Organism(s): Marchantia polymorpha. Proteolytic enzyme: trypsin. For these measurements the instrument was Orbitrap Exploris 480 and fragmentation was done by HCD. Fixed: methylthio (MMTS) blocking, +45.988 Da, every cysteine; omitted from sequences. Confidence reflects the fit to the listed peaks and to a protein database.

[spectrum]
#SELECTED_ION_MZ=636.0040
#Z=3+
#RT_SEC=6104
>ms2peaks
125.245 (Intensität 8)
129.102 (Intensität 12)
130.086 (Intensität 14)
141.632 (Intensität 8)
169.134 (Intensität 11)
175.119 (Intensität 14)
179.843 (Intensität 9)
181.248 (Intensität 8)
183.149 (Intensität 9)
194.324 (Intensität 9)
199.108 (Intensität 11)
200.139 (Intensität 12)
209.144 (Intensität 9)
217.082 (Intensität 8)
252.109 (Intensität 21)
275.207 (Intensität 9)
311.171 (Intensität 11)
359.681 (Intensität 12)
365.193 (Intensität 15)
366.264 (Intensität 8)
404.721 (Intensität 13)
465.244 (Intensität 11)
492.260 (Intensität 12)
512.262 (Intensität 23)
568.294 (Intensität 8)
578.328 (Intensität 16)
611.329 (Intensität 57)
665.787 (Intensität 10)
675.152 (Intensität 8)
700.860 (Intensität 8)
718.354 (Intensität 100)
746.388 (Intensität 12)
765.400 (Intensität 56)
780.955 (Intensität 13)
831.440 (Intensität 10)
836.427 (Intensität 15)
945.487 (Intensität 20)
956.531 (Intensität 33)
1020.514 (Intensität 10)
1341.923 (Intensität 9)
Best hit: NHLFVPGPVNIPESVMR (0.99)
Mods: none; Theoretical neutral mass: 1904.9931 Da; Mass error: -1.5 ppm; Matched intensity: 58%; Bond coverage: 10 of 16; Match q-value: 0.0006; Measured neutral mass: 1904.990 Da; Residues whose order the peaks leave open: N1-H2, P6-G7, P8-V9, P12-E13, S14-M16
Peaks accounted for: {"175.119": "y1+", "492.260": "y4+", "718.354": "y6+", "359.681": "y6++", "831.440": "y7+", "945.487": "y8+", "252.109": "b2+", "365.193": "b3+", "512.262": "b4+", "611.329": "b5+", "765.400": "b7+", "217.082": "ES internal", "311.171": "PVN internal", "465.244": "PGPVN internal", "578.328": "PGPVNI internal"}